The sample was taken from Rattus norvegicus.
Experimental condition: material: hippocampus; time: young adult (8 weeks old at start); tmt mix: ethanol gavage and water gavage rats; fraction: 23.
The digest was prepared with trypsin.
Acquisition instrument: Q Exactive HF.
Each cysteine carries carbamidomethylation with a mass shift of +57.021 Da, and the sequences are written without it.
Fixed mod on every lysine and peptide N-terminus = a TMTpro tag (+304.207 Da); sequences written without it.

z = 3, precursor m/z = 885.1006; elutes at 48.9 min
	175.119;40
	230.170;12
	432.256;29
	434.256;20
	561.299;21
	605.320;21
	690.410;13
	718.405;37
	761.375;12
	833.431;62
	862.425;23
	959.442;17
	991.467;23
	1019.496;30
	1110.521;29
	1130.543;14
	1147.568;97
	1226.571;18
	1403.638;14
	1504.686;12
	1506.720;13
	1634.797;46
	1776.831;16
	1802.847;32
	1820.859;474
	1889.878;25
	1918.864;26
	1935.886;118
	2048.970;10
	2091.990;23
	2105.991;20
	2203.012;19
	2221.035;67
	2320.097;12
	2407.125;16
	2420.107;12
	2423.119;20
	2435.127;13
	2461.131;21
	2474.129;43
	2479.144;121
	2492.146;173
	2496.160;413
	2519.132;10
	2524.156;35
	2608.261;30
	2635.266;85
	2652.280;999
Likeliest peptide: ENGIN[Deamidated]GELTSADRETAEEVSAR 99%
Modified residues: deamidation on N5; Elemental formula: C101[13C]7H178N30[15N]2O45; Precursor error: +0.0 ppm; Cleavages seen: 13 of 21; Protein match: Microtubule-associated protein 2 (Map2, P15146); Protein positions: 72-93; Organism: Rattus norvegicus; Observed mass: 2652.280 Da; Stretches of unproven order: G6-E7, L8-D12, A16-E17, V19-A21
Assigned peaks:
m/z 175.119: y1 +R
m/z 432.256: y4 +VSA
m/z 561.299: y5 +E
m/z 761.375: y7 +AE
m/z 862.425: y8 +T
m/z 991.467: y9 +E
m/z 1147.568: y10 +R
m/z 1634.797: y15
m/z 1820.859: y17 +GE
m/z 1935.886: y18 +N[Deamidated]
m/z 2048.970: y19 +I
m/z 2105.991: y20 +G
m/z 1110.521: y21^2 +N
m/z 434.256: b1 +E
m/z 605.320: b3 +NG
m/z 718.405: b4 +I
m/z 833.431: b5 +N[Deamidated]
m/z 1019.496: b7 +GE
m/z 1506.720: b12
m/z 1130.543: y10-17
m/z 1403.638: y13-17
m/z 1504.686: y14-17
m/z 1802.847: y17-18
m/z 1918.864: y18-17
m/z 959.442: y18-18^2
m/z 2203.012: y21-17
m/z 690.410: a4